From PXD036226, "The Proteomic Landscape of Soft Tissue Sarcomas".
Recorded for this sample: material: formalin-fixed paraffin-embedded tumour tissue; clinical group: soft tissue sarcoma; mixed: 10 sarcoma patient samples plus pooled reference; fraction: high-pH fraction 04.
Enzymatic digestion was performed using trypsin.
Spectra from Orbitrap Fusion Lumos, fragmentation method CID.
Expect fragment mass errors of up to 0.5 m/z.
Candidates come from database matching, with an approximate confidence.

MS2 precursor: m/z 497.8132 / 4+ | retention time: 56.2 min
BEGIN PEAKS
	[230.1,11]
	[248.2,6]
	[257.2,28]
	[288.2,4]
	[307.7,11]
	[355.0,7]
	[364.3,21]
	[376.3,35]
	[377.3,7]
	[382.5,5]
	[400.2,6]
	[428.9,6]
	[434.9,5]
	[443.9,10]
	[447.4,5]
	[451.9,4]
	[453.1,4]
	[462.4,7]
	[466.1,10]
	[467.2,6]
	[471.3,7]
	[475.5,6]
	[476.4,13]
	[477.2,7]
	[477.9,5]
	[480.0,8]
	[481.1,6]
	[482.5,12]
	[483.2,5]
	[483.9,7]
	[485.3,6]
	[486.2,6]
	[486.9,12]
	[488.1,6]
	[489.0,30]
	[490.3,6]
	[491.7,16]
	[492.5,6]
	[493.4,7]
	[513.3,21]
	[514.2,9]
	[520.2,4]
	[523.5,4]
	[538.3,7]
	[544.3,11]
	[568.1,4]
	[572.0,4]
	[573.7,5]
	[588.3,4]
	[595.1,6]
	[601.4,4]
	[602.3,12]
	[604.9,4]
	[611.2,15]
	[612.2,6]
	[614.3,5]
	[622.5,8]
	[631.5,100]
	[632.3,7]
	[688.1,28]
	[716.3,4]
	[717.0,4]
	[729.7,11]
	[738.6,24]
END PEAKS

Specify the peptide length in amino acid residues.
The peptide has 11 residues.

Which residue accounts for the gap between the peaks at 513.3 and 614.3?
The match is threonine (T): gap 101.0, residue mass 101.0.

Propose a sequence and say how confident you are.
{"[TMT6plex]-K[TMT6plex]VLSPYDLTHK[TMT6plex]": "99%"}

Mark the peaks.
376.3 y1
513.3 y2
257.2 y2++
614.3 y3
307.7 y3++
364.3 y4++
443.9 b4++
631.5 b7++
688.1 b8++
738.6 b9++
622.5 b7-H2O++
729.7 b9-H2O++
377.3 y1 13C
514.2 y2 13C

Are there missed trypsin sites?
The number of missed sites is 1: after K1.

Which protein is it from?
Large ribosomal subunit protein uL16m (MRPL16, Q9NX20), residues 228 to 238.

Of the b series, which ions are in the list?
b4, b7, b8 and b9.

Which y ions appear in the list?
y1, y2, y3 and y4.